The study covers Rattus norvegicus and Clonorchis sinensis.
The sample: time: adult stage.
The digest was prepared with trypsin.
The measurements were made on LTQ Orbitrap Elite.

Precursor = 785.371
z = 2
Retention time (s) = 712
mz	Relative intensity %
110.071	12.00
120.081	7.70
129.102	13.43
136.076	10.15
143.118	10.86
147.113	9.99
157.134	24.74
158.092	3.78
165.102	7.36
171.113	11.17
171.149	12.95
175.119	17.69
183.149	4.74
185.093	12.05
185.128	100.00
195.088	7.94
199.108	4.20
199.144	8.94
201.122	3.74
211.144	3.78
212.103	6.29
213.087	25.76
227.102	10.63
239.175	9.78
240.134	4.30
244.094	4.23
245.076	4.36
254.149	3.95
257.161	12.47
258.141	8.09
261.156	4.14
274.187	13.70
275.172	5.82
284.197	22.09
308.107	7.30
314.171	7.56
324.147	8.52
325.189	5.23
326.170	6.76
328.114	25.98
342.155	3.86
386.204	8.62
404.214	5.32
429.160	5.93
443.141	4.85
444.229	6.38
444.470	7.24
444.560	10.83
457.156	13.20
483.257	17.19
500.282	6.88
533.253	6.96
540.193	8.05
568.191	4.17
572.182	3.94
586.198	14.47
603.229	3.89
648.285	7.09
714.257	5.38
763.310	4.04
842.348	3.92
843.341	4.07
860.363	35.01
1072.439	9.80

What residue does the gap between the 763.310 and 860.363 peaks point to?
The gap amounts to 97.053; the matching residue is proline (P) at residue mass 97.053.

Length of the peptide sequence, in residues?
A total of 14 residues.

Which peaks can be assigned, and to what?
147.11: y1 +K, 275.17: y2 +Q, 404.21: y3 +E, 533.25: y4 +E, 648.29: y5 +D, 763.31: y6 +D, 860.36: y7 +P, 1072.44: y9 +PD, 185.13: b2 +IA, 284.20: b3 +V, 129.10: y1-H2O, 257.16: y2-H2O, 258.14: y2-NH3, 386.20: y3-H2O, 842.35: y7-H2O, 843.34: y7-NH3, 157.13: a2, 314.17: internal VVD, 328.11: internal DPD, 443.14: internal DPDD, 457.16: internal PDDE, 540.19: internal PDPDD, 586.20: internal PDDEE, 714.26: internal PDDEEQ

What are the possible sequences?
{"IAVVDPDPDDEEQK": "firm"}

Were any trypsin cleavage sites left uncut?
No.

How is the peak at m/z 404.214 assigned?
The peak at m/z 404.214 belongs to y3, i.e. the last 3 residues (EQK), charge 1+.

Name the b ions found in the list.
b2 and b3.